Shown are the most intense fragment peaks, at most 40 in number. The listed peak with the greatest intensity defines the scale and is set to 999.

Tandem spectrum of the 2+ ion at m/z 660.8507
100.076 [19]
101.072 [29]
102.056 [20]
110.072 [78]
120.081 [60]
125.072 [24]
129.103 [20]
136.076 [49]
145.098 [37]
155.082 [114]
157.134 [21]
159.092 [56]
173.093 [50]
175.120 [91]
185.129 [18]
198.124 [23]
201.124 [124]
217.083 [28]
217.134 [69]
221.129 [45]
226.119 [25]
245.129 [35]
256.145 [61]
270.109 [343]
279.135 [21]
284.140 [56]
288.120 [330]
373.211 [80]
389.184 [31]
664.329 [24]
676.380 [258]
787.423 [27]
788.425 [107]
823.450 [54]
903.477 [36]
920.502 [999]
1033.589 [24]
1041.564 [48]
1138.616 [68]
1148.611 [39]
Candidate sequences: {"ATDIPFPQYLR": 0.99}
Mods: none
Chemical formula: C62H93N15O17
Precursor error: -0.4 ppm
Matched intensity: 75%
Backbone bonds with an ion: 6 of 10
Protein match: Penicillin-binding protein 4 (pbpE1, A0ABY3Z6U0)
Protein positions: 117-127
Organism: Streptomyces rimosus
Observed mass: 1319.687 Da
Residues the ladder does not order: A1-T2, P7-L10
Peak annotations:
m/z 101.072: imm(Q)
m/z 120.081: imm(F)
m/z 136.076: imm(Y)
m/z 145.098: a2
m/z 155.082: b2-H2O
m/z 173.093: b2
m/z 175.120: y1
m/z 198.124: int PQ-CO
m/z 217.083: int TD
m/z 217.134: int PF-CO
m/z 226.119: int PQ
m/z 245.129: int PF
m/z 270.109: b3-H2O
m/z 288.120: b3
m/z 389.184: int PQY
m/z 676.380: y5
m/z 823.450: y6
m/z 903.477: y7-NH3
m/z 920.502: y7
m/z 1033.589: y8
m/z 1148.611: y9

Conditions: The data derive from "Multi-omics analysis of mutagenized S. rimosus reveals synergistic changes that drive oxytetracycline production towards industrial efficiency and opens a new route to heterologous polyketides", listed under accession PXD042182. Material from Streptomyces rimosus subsp. rimosus was analysed. Sample details: material: cells. enzyme=trypsin. Spectrometer: Q Exactive HF. The software merged each recognised isotope cluster into one peak at charge 1.